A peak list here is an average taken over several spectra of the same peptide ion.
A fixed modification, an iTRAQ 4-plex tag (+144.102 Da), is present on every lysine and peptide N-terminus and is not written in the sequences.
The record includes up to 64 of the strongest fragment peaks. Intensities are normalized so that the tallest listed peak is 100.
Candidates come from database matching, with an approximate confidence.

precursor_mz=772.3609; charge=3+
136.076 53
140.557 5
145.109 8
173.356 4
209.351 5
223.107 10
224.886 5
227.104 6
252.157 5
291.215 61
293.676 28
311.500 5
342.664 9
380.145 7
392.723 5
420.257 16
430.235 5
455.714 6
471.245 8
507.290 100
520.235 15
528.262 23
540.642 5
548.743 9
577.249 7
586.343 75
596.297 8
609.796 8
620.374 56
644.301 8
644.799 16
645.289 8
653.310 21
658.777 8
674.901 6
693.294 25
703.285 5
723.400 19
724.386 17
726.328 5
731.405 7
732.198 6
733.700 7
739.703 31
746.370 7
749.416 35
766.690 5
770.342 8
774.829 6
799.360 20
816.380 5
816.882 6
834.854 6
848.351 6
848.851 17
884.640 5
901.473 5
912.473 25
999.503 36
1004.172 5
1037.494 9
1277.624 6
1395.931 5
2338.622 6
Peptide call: TTRT(ph)PEEGGYSYEISEK
Confidence in the match: probable, 95%
Monoisotopic mass: 2314.0610 Da
Backbone bonds with an ion: 13 of 16
From protein: Microtubule-associated protein 1B (Map1b, P14873)
Residues: 1942-1958
Taxon: Mus musculus
Identified fragments: 507.290 y3, 586.343 b4-H3PO4, 291.215 y1, 620.374 y4, 136.076 imm Y, 999.503 y7, 749.416 y5, 739.703 p-H3PO4^3, 293.676 b4-H3PO4^2, 693.294 b11-H2O^2, 912.473 y6, 528.262 b9-H3PO4^2, 653.310 b11-H3PO4^2, 799.360 b13-H3PO4^2, 420.257 y2, 520.235 b7^2, 342.664 b4^2, 548.743 b8^2, 471.245 b7-H3PO4^2, 658.777 b10^2, 609.796 b10-H3PO4^2, 145.109 intact tag, 577.249 b9^2, 380.145 internal-SYE, 731.405 y5-H2O, 227.104 internal-PE, 774.829 b12-H2O^2, 848.351 b13^2, 816.882 y13^2 isotope, 455.714 b6^2, 766.690 p-NH3^3, 816.380 y13^2, 252.157 b3^2

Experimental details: Species sampled: Mus musculus. Which fragmentation method? HCD.